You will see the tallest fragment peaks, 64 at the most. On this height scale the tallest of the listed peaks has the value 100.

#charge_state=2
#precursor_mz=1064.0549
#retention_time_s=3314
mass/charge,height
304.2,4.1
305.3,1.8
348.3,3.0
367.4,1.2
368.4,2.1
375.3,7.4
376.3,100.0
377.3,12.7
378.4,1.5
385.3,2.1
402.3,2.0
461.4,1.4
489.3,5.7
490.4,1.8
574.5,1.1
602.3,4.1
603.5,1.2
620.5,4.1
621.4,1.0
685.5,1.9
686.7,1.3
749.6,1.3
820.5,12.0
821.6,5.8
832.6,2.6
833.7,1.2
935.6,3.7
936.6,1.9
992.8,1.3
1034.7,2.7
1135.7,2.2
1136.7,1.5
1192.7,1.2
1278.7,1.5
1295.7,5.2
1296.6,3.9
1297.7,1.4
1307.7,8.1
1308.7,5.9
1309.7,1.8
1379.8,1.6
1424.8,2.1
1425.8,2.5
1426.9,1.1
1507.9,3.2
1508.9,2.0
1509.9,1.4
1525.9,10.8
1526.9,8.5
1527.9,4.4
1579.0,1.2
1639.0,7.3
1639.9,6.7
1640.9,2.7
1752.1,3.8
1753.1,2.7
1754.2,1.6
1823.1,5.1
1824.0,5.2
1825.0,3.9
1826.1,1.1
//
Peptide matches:
* [iTRAQ8plex]-ALLTEC[Carbamidomethyl]TVDAEAFNLR	0.99
Modified residues: an iTRAQ 8-plex tag on the N-terminus and carbamidomethylation on C6
Mass error: -1.5 ppm
Explained intensity: 82%
Cleavages seen: 11 of 15
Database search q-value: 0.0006
Neutral mass: 2126.095 Da
Assignments: 376.3 = b(1); 377.3 = b(1)+i; 820.5 = y(7); 1525.9 = y(13); 1526.9 = y(13)+i; 1307.7 = b(9); 1639.0 = y(14); 1639.9 = y(14)+i; 1308.7 = b(9)+i; 821.6 = y(7)+i; 489.3 = b(2); 1824.0 = b(14)-NH3+i; 1295.7 = y(11); 1823.1 = b(14)-NH3; 620.5 = y(5); 1296.6 = y(11)+i; 1752.1 = y(15); 935.6 = y(8); 1507.9 = b(11); 348.3 = a(1); 1034.7 = y(9); 1753.1 = y(15)+i; 832.6 = b(5); 1135.7 = y(10); 385.3 = y(3)-NH3; 1424.8 = y(12); 1508.9 = b(11)+i; 402.3 = y(3); 685.5 = b(4)-H2O; 936.6 = y(8)+i; 490.4 = b(2)+i; 1136.7 = y(10)+i; 833.7 = b(5)+i; 1192.7 = b(8); 621.4 = y(5)+i

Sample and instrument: Organism: Rattus rattus. Conditions of this sample: material: INS-1E insulinoma cells; strain: INS-1E. Proteolytic enzyme: trypsin. Peptides were fragmented with CID and the spectra were recorded on LTQ Orbitrap Velos. Fragment m/z values are accurate only to about 0.5.